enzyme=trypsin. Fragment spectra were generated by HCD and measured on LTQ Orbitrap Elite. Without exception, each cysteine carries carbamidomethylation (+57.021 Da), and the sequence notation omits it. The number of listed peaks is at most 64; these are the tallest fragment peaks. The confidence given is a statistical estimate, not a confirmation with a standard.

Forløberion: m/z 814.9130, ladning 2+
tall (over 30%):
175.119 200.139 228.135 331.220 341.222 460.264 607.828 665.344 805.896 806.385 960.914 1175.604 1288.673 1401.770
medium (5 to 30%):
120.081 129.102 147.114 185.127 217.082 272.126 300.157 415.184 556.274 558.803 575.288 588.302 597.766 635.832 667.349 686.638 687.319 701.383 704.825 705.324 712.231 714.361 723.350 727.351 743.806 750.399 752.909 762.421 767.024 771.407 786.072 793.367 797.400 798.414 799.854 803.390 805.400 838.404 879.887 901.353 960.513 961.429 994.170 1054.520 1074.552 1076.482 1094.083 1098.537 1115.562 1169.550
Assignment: IADDVGGVVLDDERR (prob. 99%)
Mods: none
Formula: C67H113N21O26
Theoretical neutral mass: 1627.8166 Da
Precursor error: -3.1 ppm
Bonds covered: 10 of 14
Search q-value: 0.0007
Precursor neutral mass: 1627.811 Da
Order not shown by the fragments: I1-A2, G6-V8, L10-D11
Peak identities: 175.119 -> y1+; 185.127 -> b2+; 272.126 -> int DVG; 300.157 -> b3+; 331.220 -> y2+; 415.184 -> b4+; 460.264 -> y3+; 575.288 -> y4+; 607.828 -> y11++; 665.344 -> y12++; 727.351 -> b8+; 803.390 -> y6+; 805.896 -> precursor-H2O++; 1098.537 -> y10-NH3+; 1115.562 -> y10+; 1169.550 -> b12+